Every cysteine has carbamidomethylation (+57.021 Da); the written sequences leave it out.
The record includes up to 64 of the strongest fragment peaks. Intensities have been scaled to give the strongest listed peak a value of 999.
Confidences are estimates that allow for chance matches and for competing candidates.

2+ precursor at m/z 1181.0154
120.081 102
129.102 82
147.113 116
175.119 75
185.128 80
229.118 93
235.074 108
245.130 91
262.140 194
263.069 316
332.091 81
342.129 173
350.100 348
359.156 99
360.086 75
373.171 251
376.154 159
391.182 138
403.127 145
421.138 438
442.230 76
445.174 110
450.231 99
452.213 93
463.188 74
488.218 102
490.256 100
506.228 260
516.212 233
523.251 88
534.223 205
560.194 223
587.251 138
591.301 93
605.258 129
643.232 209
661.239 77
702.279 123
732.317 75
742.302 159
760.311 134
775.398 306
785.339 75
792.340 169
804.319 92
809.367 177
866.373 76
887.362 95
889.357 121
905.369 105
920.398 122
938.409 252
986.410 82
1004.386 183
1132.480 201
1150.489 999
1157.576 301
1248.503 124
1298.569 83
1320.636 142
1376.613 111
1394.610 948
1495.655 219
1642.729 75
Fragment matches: y1 +K (147.113); y2 +D (262.140); y3 +E (391.182); y4 +V (490.256); y5 +T (591.301); y6 +W[Dioxidation] (809.367); y7 +E (938.409); y9 +PD (1150.489); y11 +PF (1394.610); y12 +T (1495.655); y13 +F (1642.729); b4 (421.138); b5 +L (534.223); b6 +A (605.258); b8 +NF (866.373); y1-H2O (129.102); y3-H2O (373.171); y6-NH3 (792.340); y7-H2O (920.398); y9-H2O (1132.480); b4-H2O (403.127); b5-H2O (516.212); b6-H2O (587.251); b7-NH3 (702.279); a5 (506.228); LA internal (185.128); DL internal (229.118); SM[Oxidation] internal (235.074); PF internal (245.130); M[Oxidation]D internal (263.069); SM[Oxidation]D-H2O internal (332.091); PDE internal (342.129); SM[Oxidation]D internal (350.100); M[Oxidation]DL internal (376.154); SM[Oxidation]DL internal (463.188); PDEW[Dioxidation]TV internal (760.311); PFPDEW[Dioxidation] internal (804.319); immonium F (120.081)
Proposed peptide: ASM[Oxidation]DLANFTPFPDEW[Dioxidation]TVEDK (good)
Mods: oxidation on M3 and dioxidation on W15
Elemental formula: C104H149N23O38S
Theoretical neutral mass: 2360.0155 Da
Precursor error: +0.3 ppm
Share of listed intensity explained: 70%
Bonds covered: 14 of 19
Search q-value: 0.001
Precursor neutral mass: 2360.016 Da

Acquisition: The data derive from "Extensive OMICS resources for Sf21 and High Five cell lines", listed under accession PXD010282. Species listed for the study: Spodoptera frugiperda and Trichoplusia ni. The sample: strain: Sf21; material: cells; extract: tryptic peptides, high pH reversed-phase prefractionated; method: MaxQuant Andromeda peak list, HCD FTMS. Proteins were cut into peptides with trypsin. Fragment m/z values are singly charged equivalents where a charge could be assigned, and as recorded otherwise.